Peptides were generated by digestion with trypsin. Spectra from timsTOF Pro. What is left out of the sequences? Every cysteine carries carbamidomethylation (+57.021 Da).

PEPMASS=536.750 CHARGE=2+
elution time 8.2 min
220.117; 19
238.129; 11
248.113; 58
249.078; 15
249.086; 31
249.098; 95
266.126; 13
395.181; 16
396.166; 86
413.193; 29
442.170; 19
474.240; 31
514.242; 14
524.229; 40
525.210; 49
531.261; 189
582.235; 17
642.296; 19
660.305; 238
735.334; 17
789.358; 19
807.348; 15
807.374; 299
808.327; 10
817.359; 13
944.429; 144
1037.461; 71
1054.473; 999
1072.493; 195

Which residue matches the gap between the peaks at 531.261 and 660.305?
The gap is 129.044, which matches glutamate (E), residue mass 129.043.

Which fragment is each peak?
474.240 is y6+; 531.261 is y7+; 660.305 is y8+; 807.374 is y9+; 944.429 is y10+; 266.126 is b2+; 413.193 is b3+; 514.242 is y7-NH3+; 642.296 is y8-H2O+; 789.358 is y9-H2O+; 248.113 is b2-H2O+; 249.098 is b2-NH3+; 395.181 is b3-H2O+; 396.166 is b3-NH3+; 524.229 is b4-H2O+; 525.210 is b4-NH3+; 582.235 is b5-NH3+; 238.129 is a2+; 1072.493 is parent+

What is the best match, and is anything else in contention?
QHFEGGGGAGR (almost certain)

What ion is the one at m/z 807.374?
m/z 807.374: y9+, the last 9 residues (FEGGGGAGR), charge 1+.

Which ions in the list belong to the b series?
b2 and b3.

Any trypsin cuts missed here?
No.